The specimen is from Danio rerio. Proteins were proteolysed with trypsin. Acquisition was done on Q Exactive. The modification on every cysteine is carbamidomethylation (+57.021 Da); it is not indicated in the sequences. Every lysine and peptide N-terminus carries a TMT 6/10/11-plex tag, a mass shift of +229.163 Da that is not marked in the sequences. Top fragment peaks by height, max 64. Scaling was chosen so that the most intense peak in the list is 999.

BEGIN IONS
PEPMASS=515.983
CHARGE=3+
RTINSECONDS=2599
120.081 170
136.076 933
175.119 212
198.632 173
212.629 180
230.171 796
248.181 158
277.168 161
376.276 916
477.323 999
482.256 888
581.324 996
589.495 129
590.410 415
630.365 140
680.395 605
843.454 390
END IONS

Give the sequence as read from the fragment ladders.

The precursor sits at m/z 515.983 with charge 3+, so the neutral mass is 1544.927 Da.

In the y series, reading runs from the C-terminus and begins at water plus a proton (19.018):
y1 376.276: +357.258 = K(+229.16)
y2 477.323: +101.047 = T
y3 590.410: +113.087 = L/I
From the final y ion to the whole peptide (MH+): 955.52 = a gap (residues unknown)

With a proton (1.007) as the starting point, the b ladder from the N-terminus reads:
b2 482.256: +481.249 = possibly D + H, after taking off the terminal +229.16
b3 581.324: +99.068 = V
b4 680.395: +99.071 = V
b5 843.454: +163.059 = Y

From b 843.454, y 590.410 and the neutral mass: 113.08 = L/I

Result: [481.249 Da]VVYLLTK, incomplete where a mass is shown. L stands for leucine or isoleucine, which have the same mass.

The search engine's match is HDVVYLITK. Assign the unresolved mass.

- (tmt)-HD: calculated 481.249, observed 481.249
Its calculated mass is 1544.933 Da, and the precursor gives 1544.927.

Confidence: 99%
Fragment matches: 376.276 -> y1, 477.323 -> y2, 590.410 -> y3, 482.256 -> b2, 581.324 -> b3, 680.395 -> b4, 843.454 -> b5, 136.076 -> imm(Y), 230.171 -> whole tag